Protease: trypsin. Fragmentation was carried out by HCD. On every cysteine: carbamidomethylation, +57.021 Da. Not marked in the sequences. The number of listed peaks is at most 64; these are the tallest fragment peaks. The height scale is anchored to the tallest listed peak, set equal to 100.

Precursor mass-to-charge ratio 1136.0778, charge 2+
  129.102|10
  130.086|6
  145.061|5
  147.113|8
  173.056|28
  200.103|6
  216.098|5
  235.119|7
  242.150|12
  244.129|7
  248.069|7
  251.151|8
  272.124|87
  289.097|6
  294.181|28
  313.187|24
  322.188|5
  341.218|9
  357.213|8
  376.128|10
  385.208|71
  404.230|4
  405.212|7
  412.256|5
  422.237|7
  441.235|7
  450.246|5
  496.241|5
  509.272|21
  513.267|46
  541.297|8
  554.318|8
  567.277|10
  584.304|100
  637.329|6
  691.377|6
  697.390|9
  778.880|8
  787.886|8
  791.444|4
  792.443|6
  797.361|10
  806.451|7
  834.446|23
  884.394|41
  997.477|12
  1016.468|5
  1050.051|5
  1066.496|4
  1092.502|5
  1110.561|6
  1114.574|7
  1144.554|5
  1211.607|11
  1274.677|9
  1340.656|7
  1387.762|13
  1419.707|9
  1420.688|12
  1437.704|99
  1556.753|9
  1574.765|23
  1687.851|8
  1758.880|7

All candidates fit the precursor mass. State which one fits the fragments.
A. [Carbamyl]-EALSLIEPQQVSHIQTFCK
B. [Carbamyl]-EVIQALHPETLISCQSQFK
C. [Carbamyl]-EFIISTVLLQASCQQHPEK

(B)
Matched b and y ions per candidate: 3 for A, 26 for B and 3 for C.

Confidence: 0.99
Labelled peaks: y1 (147.113) | y2 (294.181) | y3 (422.237) | y4 (509.272) | y5 (637.329) | y6 (797.361) | y7 (884.394) | y8 (997.477) | y9 (1110.561) | y10 (1211.607) | y11 (1340.656) | y12 (1437.704) | y13 (1574.765) | y13²⁺ (787.886) | y14 (1687.851) | y15 (1758.880) | y18²⁺ (1050.051) | b1 (173.056) | b2 (272.124) | b3 (385.208) | b4 (513.267) | b5 (584.304) | b6 (697.390) | b7 (834.446) | b11 (1274.677) | b12 (1387.762) | y1-H2O (129.102) | y1-NH3 (130.086) | y3-H2O (404.230) | y3-NH3 (405.212) | y12-H2O (1419.707) | y12-NH3 (1420.688) | y13-H2O (1556.753) | y13-H2O²⁺ (778.880) | b4-NH3 (496.241) | b5-NH3 (567.277) | b10-NH3 (1144.554) | a1 (145.061) | a2 (244.129) | a3 (357.213) | a7 (806.451) | QA internal (200.103) | QS internal (216.098) | HP internal (235.119) | IQ internal (242.150) | SC internal (248.069) | LH internal (251.151) | CQ internal (289.097) | IQA internal (313.187) | ALH internal (322.188) | VIQ internal (341.218) | SCQ internal (376.128) | VIQA internal (412.256) | PETL internal (441.235) | QALH internal (450.246) | PETLI internal (554.318)